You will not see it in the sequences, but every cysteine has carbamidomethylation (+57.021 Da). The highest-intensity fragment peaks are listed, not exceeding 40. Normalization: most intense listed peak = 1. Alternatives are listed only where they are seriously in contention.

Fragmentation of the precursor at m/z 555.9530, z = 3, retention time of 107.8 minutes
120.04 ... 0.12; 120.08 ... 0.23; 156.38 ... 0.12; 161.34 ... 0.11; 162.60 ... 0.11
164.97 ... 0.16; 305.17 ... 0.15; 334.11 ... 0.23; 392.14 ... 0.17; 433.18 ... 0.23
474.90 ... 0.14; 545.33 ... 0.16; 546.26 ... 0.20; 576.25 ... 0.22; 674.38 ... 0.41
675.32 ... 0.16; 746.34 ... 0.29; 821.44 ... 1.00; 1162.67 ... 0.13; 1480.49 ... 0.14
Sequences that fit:
- ADM[Oxidation]VIEAVFEDLAVK, 99%
Elemental formula: C74H120N16O25S | Calculated mass: 1664.8331 Da | Bonds covered: 7 of 14 | Protein: Trifunctional enzyme subunit alpha, mitochondrial (Hadha, Q64428) | Measured neutral mass: 1664.837 Da | Residues the ladder does not order: A1-M3, E6-A7, D11-K15
Labelled peaks: 120.08 imm. F, 334.11 b3, 433.18 b4, 545.33 y5, 546.26 b5, 674.38 y6, 746.34 b7, 821.44 y7

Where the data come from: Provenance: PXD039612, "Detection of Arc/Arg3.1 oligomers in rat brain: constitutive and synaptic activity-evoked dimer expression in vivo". Sample from Rattus norvegicus. Enzyme used for proteolysis: trypsin. The peptide ions were fragmented by HCD; the mass spectrometer was Orbitrap Exploris 480.